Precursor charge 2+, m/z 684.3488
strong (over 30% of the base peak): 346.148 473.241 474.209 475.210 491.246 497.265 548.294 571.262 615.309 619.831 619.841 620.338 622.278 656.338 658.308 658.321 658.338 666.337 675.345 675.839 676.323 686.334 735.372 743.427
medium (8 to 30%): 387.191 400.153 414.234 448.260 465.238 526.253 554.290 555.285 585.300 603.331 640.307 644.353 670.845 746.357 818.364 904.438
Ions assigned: 491.246 y_4, 622.278 y_5 +M, 735.372 y_6 +L, 619.831 y_10^2+, 387.191 b_3 +EKE, 473.241 y_4-H2O, 615.309 b_5-H2O, 675.345 precursor-H2O^2+, 675.839 precursor-NH3^2+, 620.338 y_10^2+ isotope
Candidates:
1. EKEFVLMSQEK [99%]
Elemental formula: C60H98N14O20S
Backbone bonds with an ion: 5 of 10
Order not shown by the fragments: K2-E3, F4-V5, S8-K11

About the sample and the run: Organism of origin: Phocaeicola dorei CL02T00C15. The study asks how Bacteroides species change Clostridioides difficile toxin expression in mixed biofilms. Proteomics compares Phocaeicola (Bacteroides) dorei biofilms grown alone with biofilms co-cultured with C. difficile, three biological replicates each. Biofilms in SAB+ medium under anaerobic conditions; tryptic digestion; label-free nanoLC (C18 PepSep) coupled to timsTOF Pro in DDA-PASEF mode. Sample details: strain: CL02T00C15; medium: SAB+ broth. Protease used: trypsin. Measurements were performed with timsTOF Pro as the instrument.